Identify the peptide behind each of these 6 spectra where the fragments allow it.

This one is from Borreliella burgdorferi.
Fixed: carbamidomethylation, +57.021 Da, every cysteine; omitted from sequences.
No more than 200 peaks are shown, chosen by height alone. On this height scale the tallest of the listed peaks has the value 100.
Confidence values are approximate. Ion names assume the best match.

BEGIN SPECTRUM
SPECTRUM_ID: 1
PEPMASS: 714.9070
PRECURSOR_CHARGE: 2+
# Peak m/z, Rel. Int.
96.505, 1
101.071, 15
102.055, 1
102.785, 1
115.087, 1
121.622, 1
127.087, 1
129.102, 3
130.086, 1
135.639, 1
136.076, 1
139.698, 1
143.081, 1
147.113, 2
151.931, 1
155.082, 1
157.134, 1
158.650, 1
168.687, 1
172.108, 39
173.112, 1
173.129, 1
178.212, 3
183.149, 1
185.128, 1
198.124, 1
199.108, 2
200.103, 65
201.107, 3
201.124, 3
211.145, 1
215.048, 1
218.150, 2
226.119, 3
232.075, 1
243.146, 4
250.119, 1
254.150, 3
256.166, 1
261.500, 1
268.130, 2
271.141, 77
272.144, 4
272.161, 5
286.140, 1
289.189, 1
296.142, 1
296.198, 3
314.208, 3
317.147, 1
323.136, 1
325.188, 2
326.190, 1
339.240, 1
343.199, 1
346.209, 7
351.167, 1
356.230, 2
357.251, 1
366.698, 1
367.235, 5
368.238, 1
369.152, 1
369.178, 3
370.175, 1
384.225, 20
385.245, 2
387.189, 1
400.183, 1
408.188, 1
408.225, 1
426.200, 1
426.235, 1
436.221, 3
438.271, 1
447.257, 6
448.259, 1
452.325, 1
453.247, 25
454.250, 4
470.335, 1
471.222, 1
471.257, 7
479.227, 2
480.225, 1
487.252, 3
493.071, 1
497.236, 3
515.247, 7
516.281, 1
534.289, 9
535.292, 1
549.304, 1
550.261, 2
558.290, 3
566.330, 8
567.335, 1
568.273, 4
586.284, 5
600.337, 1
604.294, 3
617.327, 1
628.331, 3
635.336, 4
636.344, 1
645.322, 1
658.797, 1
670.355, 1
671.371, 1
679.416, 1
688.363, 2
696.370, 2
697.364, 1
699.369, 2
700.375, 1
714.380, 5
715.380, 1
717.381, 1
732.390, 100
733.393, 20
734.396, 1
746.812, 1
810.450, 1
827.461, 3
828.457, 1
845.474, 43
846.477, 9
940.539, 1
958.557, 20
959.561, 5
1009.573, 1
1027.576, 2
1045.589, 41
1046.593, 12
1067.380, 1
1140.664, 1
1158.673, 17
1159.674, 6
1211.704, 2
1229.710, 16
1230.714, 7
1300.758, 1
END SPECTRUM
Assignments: nothing assigned
Likeliest peptide: unassigned

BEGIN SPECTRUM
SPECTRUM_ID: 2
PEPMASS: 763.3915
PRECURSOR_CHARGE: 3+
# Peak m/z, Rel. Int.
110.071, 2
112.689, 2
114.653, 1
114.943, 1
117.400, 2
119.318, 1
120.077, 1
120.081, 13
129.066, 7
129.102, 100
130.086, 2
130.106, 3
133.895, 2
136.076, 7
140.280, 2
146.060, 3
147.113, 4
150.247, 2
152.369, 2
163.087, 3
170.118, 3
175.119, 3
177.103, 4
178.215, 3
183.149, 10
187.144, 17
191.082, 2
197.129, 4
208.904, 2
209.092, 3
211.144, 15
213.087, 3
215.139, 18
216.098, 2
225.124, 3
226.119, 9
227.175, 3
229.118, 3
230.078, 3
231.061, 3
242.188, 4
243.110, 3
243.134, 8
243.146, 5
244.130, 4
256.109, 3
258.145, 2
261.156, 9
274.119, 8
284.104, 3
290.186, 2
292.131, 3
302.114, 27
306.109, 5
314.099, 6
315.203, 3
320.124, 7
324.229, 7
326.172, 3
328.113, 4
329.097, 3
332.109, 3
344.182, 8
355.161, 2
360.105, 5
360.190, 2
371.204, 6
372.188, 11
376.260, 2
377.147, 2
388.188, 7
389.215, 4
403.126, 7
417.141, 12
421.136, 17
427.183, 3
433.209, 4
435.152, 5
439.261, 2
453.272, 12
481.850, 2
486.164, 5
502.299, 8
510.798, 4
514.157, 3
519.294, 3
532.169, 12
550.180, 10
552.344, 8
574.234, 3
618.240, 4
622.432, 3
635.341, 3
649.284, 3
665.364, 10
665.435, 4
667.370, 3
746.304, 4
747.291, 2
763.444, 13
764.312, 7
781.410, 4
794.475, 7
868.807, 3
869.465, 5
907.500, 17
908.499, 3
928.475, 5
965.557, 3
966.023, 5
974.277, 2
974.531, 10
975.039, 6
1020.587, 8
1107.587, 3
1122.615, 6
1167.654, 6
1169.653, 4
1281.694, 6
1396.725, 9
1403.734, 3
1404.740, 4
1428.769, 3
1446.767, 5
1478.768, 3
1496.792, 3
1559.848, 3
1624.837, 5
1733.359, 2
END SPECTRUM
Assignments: nothing assigned
Likeliest peptide: no peptide assigned

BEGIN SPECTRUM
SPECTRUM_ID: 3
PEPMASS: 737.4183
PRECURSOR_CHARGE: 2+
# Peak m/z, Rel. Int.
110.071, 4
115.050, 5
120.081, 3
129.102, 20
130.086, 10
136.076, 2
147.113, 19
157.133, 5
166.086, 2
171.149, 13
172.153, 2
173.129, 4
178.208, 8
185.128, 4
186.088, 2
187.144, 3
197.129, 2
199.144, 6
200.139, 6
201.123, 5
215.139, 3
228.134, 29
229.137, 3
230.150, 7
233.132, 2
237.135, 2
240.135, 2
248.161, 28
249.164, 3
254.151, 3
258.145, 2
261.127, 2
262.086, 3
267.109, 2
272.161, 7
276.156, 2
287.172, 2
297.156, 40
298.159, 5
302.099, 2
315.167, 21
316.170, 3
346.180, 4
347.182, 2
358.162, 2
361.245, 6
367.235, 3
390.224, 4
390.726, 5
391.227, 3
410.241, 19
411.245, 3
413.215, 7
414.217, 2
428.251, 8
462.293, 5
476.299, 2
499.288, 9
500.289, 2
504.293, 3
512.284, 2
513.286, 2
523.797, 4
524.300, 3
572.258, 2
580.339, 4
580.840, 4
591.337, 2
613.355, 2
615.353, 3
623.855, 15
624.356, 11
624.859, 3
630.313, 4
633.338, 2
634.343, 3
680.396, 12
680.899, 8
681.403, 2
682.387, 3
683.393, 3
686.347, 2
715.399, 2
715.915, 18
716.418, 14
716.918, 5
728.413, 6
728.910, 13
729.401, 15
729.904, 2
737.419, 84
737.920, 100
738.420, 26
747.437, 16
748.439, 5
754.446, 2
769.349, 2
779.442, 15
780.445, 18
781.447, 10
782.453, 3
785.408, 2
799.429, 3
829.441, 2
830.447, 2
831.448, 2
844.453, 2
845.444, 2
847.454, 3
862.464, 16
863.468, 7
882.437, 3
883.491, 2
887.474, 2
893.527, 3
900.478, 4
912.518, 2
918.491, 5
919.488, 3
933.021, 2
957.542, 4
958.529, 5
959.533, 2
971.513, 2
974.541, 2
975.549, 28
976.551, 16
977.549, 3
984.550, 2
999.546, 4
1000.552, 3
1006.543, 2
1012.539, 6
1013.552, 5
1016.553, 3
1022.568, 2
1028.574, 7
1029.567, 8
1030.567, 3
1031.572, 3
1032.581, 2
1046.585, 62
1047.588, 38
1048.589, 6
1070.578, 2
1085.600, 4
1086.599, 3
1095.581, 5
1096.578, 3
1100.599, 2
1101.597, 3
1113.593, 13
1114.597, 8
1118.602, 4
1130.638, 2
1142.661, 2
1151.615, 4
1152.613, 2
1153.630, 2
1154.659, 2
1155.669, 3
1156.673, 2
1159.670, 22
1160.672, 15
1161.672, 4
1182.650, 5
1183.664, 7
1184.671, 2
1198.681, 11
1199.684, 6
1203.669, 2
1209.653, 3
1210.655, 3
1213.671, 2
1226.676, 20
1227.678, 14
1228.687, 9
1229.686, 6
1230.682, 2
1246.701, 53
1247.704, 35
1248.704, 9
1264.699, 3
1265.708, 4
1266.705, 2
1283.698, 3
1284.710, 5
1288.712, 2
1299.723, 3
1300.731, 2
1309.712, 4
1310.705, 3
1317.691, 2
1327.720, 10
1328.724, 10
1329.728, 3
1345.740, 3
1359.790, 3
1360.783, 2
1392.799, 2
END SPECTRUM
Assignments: y1 at 147.113, y2 at 248.161, y3 at 361.245, y4 at 462.293, y5 at 591.337, y6 at 747.437, y7 at 862.464, y8 at 975.549, y9 at 1046.585, y9^2+ at 523.797, y10 at 1159.670, y10^2+ at 580.339, y11 at 1246.701, y11^2+ at 623.855, y12 at 1359.790, y12^2+ at 680.396, y1-H2O at 129.102, y1-NH3 at 130.086, y2-H2O at 230.150, y7-H2O at 844.453, y7-NH3 at 845.444, y8-H2O at 957.542, y8-NH3 at 958.529, y9-H2O at 1028.574, y9-NH3 at 1029.567, b12-NH3 at 1309.712, a2 at 199.144, precursor-NH3^2+ at 728.413, int LA-CO at 157.133, int IS-CO at 173.129, int LA at 185.128, int TL-CO at 187.144, int TL-H2O at 197.129, int IS at 201.123, int TL at 215.139, int SLA-H2O at 254.151, int SLA at 272.161, int RETL at 500.289, y2 isotope at 249.164, y9^2+ isotope at 524.300, y10^2+ isotope at 580.840, y11^2+ isotope at 624.356, y11^2+ 2nd isotope at 624.859, y12^2+ isotope at 680.899, y12^2+ 2nd isotope at 681.403, precursor-NH3^2+ isotope at 728.910, precursor-NH3^2+ 2nd isotope at 729.401, precursor-NH3^2+ 3rd isotope at 729.904, y6 isotope at 748.439, y7 isotope at 863.468, y8-NH3 isotope at 959.533, y8 isotope at 976.551, y8 2nd isotope at 977.549, y9-NH3 isotope at 1030.567, y9-NH3 2nd isotope at 1031.572, y9-NH3 3rd isotope at 1032.581, y9 isotope at 1047.588, y9 2nd isotope at 1048.589, y10 isotope at 1160.672, y10 2nd isotope at 1161.672, y11 isotope at 1247.704, y11 2nd isotope at 1248.704, b12-NH3 isotope at 1310.705, y12 isotope at 1360.783
Likeliest peptide: [Acetyl]-AISLAIDRETLTK as its M+1 isotope
Match confidence: 0.99
Mods: acetylation on the N-terminus

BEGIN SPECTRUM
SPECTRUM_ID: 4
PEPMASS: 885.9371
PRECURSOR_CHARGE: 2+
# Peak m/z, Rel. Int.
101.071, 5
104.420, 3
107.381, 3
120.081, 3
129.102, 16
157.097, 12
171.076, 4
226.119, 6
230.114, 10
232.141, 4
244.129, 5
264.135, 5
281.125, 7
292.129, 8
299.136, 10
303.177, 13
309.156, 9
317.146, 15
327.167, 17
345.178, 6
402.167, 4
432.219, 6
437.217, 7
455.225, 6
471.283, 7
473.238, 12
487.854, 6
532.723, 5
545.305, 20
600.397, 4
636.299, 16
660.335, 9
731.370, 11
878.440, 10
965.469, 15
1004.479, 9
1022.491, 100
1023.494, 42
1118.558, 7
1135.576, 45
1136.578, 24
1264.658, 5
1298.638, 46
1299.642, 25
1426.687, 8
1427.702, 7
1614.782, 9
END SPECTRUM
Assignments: y2 at 232.141, y3 at 303.177, y4 at 432.219, y5 at 545.305, y6 at 660.335, y7 at 731.370, y8 at 878.440, y9 at 965.469, y10 at 1022.491, y11 at 1135.576, y12 at 1298.638, y13 at 1426.687, y15 at 1614.782, y10-H2O at 1004.479, y11-NH3 at 1118.558, int TQ at 230.114, int QY-CO at 264.135, int QY at 292.129, int STQ-H2O at 299.136, int STQ at 317.146, imm Q at 101.071, imm F at 120.081, y10 isotope at 1023.494, y11 isotope at 1136.578, y12 isotope at 1299.642, y13 isotope at 1427.702
Likeliest peptide: [Acetyl]-ISTQYIGSFADLEAGR as its M+1 isotope
Match confidence: 0.80
Alternative assignments: [Acetyl]-ISTQ[Deamidated]YIGSFADLEAGR, 0.20
The 1 Da shift has two readings: isotope or deamidation.

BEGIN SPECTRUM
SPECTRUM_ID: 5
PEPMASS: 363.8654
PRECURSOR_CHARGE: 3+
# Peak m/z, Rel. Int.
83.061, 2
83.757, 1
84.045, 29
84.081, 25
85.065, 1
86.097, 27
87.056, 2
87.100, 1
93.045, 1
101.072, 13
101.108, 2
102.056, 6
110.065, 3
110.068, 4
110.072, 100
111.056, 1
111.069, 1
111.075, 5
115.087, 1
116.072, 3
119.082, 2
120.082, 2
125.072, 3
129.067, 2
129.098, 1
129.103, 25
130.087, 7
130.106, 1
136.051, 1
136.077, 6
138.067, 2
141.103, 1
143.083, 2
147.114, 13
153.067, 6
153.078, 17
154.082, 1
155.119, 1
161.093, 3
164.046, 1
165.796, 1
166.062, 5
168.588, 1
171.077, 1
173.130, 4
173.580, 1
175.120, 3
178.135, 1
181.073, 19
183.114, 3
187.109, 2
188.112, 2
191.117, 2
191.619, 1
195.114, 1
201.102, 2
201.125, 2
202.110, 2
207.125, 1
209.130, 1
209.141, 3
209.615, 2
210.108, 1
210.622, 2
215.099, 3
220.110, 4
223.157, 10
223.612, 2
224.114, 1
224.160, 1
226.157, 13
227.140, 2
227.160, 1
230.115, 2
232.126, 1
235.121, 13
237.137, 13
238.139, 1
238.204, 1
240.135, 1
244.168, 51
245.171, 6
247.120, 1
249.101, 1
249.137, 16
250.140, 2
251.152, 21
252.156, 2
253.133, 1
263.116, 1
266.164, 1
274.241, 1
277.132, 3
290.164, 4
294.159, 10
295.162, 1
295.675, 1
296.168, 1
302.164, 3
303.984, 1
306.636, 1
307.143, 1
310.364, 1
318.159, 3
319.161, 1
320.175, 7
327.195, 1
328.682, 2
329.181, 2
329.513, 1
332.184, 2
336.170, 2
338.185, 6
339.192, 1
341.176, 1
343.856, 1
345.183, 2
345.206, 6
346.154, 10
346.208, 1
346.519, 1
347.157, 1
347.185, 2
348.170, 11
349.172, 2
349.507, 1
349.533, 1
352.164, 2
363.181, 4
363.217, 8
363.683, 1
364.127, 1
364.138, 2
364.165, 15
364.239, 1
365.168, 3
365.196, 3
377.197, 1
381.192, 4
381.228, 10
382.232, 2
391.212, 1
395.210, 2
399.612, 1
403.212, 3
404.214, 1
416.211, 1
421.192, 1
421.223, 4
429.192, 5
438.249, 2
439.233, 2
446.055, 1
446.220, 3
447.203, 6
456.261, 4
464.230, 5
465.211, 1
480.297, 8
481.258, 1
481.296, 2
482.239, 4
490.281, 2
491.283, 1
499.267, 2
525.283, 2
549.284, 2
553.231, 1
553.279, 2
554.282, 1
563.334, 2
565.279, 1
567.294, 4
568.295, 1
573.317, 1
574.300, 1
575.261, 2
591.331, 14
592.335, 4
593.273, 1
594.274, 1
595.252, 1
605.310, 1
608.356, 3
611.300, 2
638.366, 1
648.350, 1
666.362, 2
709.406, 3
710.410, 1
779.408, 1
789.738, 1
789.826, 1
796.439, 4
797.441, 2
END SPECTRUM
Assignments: y1 at 147.114, y2 at 244.168, y3 at 381.228, y3^2+ at 191.117, y4 at 480.297, y5 at 608.356, y6 at 709.406, y6^3+ at 237.137, y7 at 796.439, y1-H2O at 129.103, y1-NH3 at 130.087, y2-H2O at 226.157, y2-NH3 at 227.140, y3-H2O at 363.217, y5-NH3 at 591.331, y5-NH3^2+ at 296.168, y7-NH3 at 779.408, int TQV at 329.181, int QVH at 365.196, int STQV at 416.211, imm Q-NH3 at 84.045, imm K-NH3 at 84.081, imm L/I at 86.097, imm Q at 101.072, imm K at 101.108, imm H at 110.072, imm L/I isotope at 87.100, imm H isotope at 111.075, y1-H2O isotope at 130.106, y3^2+ isotope at 191.619, y2-H2O isotope at 227.160, y2 isotope at 245.171, y3 isotope at 382.232, y4 isotope at 481.296, y5-NH3 isotope at 592.335, y6 isotope at 710.410, y7 isotope at 797.441
Likeliest peptide: [Acetyl]-HLSTQVHPK as its M+1 isotope
Match confidence: 0.90
Mods: acetylation on the N-terminus

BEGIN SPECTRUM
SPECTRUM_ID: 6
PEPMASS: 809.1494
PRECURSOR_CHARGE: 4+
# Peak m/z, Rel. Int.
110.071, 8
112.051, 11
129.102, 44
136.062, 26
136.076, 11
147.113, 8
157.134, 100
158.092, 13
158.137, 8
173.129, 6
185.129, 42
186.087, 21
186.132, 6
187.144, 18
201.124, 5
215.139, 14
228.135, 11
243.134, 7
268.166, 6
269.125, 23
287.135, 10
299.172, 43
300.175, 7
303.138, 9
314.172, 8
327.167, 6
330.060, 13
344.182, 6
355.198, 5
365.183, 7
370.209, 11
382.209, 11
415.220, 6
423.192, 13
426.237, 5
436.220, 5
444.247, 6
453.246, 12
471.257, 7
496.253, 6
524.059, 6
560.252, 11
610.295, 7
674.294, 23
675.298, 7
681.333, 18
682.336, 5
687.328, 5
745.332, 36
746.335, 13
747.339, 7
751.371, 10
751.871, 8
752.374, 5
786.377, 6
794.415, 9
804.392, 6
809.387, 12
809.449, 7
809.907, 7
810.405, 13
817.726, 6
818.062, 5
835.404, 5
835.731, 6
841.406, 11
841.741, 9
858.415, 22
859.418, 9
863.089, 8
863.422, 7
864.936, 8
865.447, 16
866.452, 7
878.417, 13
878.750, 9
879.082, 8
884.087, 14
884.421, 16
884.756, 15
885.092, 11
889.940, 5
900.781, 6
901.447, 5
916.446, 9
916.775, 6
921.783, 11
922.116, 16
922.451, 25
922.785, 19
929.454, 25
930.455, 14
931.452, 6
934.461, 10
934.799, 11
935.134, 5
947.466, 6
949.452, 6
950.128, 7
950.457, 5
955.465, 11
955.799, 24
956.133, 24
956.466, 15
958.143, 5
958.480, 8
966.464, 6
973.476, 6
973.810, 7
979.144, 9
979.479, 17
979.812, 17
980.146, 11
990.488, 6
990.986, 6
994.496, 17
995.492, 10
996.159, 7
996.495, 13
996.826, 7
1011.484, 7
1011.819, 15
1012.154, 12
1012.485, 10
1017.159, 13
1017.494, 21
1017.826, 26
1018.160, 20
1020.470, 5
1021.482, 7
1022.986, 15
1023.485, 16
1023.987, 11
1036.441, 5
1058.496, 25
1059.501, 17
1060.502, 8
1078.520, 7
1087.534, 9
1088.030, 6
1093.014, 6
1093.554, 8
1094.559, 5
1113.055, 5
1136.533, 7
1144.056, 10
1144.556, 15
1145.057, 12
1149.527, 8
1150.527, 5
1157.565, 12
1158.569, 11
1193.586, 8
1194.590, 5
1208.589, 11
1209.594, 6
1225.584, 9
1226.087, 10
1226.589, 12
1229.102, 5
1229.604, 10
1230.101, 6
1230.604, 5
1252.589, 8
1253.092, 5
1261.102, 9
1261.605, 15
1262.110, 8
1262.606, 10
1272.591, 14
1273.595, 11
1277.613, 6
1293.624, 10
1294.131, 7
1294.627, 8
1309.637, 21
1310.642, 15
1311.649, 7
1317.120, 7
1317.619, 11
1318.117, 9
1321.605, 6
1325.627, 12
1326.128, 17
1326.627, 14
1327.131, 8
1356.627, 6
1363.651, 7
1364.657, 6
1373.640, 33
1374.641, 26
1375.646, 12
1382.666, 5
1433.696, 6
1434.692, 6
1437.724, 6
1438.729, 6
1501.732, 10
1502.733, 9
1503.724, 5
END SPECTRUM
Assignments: y1 at 147.113, y3 at 423.192, y4 at 560.252, y5 at 674.294, y6 at 745.332, y7 at 858.415, y8 at 929.454, y9 at 1058.496, y10 at 1157.565, y11 at 1272.591, y12 at 1373.640, y12^2+ at 687.328, y13 at 1501.732, y13^2+ at 751.371, y15^2+ at 864.936, y18^2+ at 1022.986, y20^2+ at 1144.056, y21^2+ at 1225.584, y22^2+ at 1261.102, y23^2+ at 1325.627, y23^3+ at 884.087, y24^3+ at 921.783, y25^3+ at 955.465, y26^3+ at 979.144, y27^3+ at 1017.159, b2 at 185.129, b3 at 299.172, b4 at 370.209, b5 at 471.257, y1-H2O at 129.102, y4-CH4SO at 496.253, y5-CH4SO at 610.295, y6-CH4SO at 681.333, y7-CH4SO at 794.415, y8-CH4SO at 865.447, y9-CH4SO at 994.496, y10-CH4SO at 1093.554, y11-CH4SO at 1208.589, y12-CH4SO at 1309.637, y13-CH4SO at 1437.724, y18-CH4SO^2+ at 990.986, y19-NH3^2+ at 1078.520, y21-CH4SO^2+ at 1193.586, y22-CH4SO^2+ at 1229.102, y22-NH3^2+ at 1252.589, y23-CH4SO^2+ at 1293.624, y23-NH3^2+ at 1317.120, b5-H2O at 453.246, a2 at 157.134, int NA-CO at 158.092, int NA at 186.087, int TI-CO at 187.144, int TI at 215.139, int LN at 228.135, int IE at 243.134, int NAT-H2O at 269.125, int NAT at 287.135, int IEA at 314.172, int TIE at 344.182, int ATIE at 415.220, int KTDV at 444.247, imm H at 110.071, imm Y at 136.076, a2 isotope at 158.137, b2 isotope at 186.132, b3 isotope at 300.175, y5 isotope at 675.298, y6-CH4SO isotope at 682.336, y6 isotope at 746.335, y6 2nd isotope at 747.339, y13^2+ isotope at 751.871, y13^2+ 2nd isotope at 752.374, y7 isotope at 859.418, y8-CH4SO isotope at 866.452, y23^3+ isotope at 884.421, y23^3+ 2nd isotope at 884.756, y23^3+ 3rd isotope at 885.092, y24^3+ isotope at 922.116, y24^3+ 2nd isotope at 922.451, y24^3+ 3rd isotope at 922.785, y8 isotope at 930.455, y8 2nd isotope at 931.452, y25^3+ isotope at 955.799, y25^3+ 2nd isotope at 956.133, y25^3+ 3rd isotope at 956.466, y26^3+ isotope at 979.479, y26^3+ 2nd isotope at 979.812, y26^3+ 3rd isotope at 980.146, y9-CH4SO isotope at 995.492, y27^3+ isotope at 1017.494, y27^3+ 2nd isotope at 1017.826, y27^3+ 3rd isotope at 1018.160, y18^2+ isotope at 1023.485, y18^2+ 2nd isotope at 1023.987, y9 isotope at 1059.501, y9 2nd isotope at 1060.502, y10-CH4SO isotope at 1094.559, y20^2+ isotope at 1144.556, y20^2+ 2nd isotope at 1145.057, y10 isotope at 1158.569, y11-CH4SO isotope at 1209.594, y21^2+ isotope at 1226.087, y21^2+ 2nd isotope at 1226.589, y22-CH4SO^2+ isotope at 1229.604, y22-CH4SO^2+ 2nd isotope at 1230.101, y22-CH4SO^2+ 3rd isotope at 1230.604, y22-NH3^2+ isotope at 1253.092, y22^2+ isotope at 1261.605, y22^2+ 2nd isotope at 1262.110, y22^2+ 3rd isotope at 1262.606, y11 isotope at 1273.595, y23-CH4SO^2+ isotope at 1294.131, y23-CH4SO^2+ 2nd isotope at 1294.627, y12-CH4SO isotope at 1310.642, y12-CH4SO 2nd isotope at 1311.649, y23-NH3^2+ isotope at 1317.619, y23-NH3^2+ 2nd isotope at 1318.117, y23^2+ isotope at 1326.128, y23^2+ 2nd isotope at 1326.627, y23^2+ 3rd isotope at 1327.131, y12 isotope at 1374.641, y12 2nd isotope at 1375.646, y13-CH4SO isotope at 1438.729, y13 isotope at 1502.733, y13 2nd isotope at 1503.724
Likeliest peptide: ALNATIEAYNKNSDNIKTDVEALANHM[Oxidation]EK
Match confidence: 0.99
Mods: oxidation on M27